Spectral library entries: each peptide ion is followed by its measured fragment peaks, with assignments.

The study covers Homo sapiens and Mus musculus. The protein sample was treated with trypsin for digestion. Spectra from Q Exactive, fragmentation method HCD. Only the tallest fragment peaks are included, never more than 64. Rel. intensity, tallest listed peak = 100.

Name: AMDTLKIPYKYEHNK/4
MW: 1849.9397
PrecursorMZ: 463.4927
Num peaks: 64
129.066 6
129.103 100 y1-H2O
130.087 15 y1-NH3
133.043 6
136.076 49 immonium Y
143.118 8
147.113 17 y1
171.113 7
173.093 6
175.090 21 a2
175.119 29
183.150 13
187.144 13
197.129 9
199.109 13
199.181 9
201.123 14
203.118 8
211.144 13
215.139 11
217.083 8
227.103 6
231.114 6
233.129 7
242.187 7
244.167 6
246.157 6
249.161 9
261.157 9 y2
288.203 7
312.156 6
338.182 6
364.730 7
398.214 11 y3
445.240 6
450.984 6
456.574 6
456.909 6
457.763 8
465.271 9
504.276 8
513.281 6
522.283 7
523.776 11
524.285 6
527.261 7 y4
531.283 7
539.771 20 y8++
550.301 11 y13+++
571.342 13
576.308 8
585.299 25
596.315 13 y9++
616.836 8
634.324 6
660.361 7 y10++
677.336 12
690.318 17 y5
691.331 8
703.375 12
716.346 7
717.358 9
818.404 11 y6
1078.532 20 y8
Reliability: 0.99